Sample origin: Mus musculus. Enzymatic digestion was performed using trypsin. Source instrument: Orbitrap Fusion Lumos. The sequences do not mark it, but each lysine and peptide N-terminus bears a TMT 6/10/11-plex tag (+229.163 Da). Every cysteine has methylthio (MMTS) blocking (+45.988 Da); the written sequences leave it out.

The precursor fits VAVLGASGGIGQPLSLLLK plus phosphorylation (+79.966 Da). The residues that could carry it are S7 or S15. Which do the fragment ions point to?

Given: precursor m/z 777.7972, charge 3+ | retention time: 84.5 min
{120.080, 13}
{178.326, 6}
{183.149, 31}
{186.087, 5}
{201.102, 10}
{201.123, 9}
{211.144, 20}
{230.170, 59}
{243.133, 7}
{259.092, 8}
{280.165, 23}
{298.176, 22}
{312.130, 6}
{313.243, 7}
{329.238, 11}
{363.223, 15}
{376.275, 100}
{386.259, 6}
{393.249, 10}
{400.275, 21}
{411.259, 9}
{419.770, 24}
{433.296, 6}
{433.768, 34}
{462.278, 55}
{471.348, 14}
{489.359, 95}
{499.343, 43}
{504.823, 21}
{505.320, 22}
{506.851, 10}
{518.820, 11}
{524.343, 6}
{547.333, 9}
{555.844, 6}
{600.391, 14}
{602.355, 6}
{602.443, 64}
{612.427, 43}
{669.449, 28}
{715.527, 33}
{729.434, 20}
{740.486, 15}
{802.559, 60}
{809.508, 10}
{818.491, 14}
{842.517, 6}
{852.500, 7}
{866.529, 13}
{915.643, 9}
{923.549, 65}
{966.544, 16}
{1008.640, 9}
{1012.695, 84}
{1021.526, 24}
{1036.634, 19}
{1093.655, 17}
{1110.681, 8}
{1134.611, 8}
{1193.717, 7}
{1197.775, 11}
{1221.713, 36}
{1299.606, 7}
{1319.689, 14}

site: S7 | peptide: VAVLGAS[Phospho]GGIGQPLSLLLK. Supporting ion data: y5+ at 802.559, y7+ at 1012.695 and b9+ at 1021.526. Fit: S7, not S15.

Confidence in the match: almost certain
Interpreted peaks: y1+ at 376.275, y2+ at 489.359, y3+ at 602.443, y4+ at 715.527, y5+ at 802.559, y6+ at 915.643, y7+ at 1012.695, y7++ at 506.851, y9+ at 1197.775, b1+ at 329.238, b2+ at 400.275, b3+ at 499.343, b4+ at 612.427, b5+ at 669.449, b6+ at 740.486, b9+ at 1021.526, b10+ at 1134.611, b12+ at 1319.689, b7-H3PO4+ at 809.508, b8-H3PO4+ at 866.529, b9-H3PO4+ at 923.549, b10-H3PO4+ at 1036.634, b11-H3PO4+ at 1093.655, b12-H3PO4+ at 1221.713, a3+ at 471.348, int. PL-CO at 183.149, int. GQ at 186.087, int. LS at 201.123, int. PL at 211.144, int. PLS-H2O at 280.165, int. PLS at 298.176, int. PLSL at 411.259, int. PLSLL at 524.343, whole tag at 230.170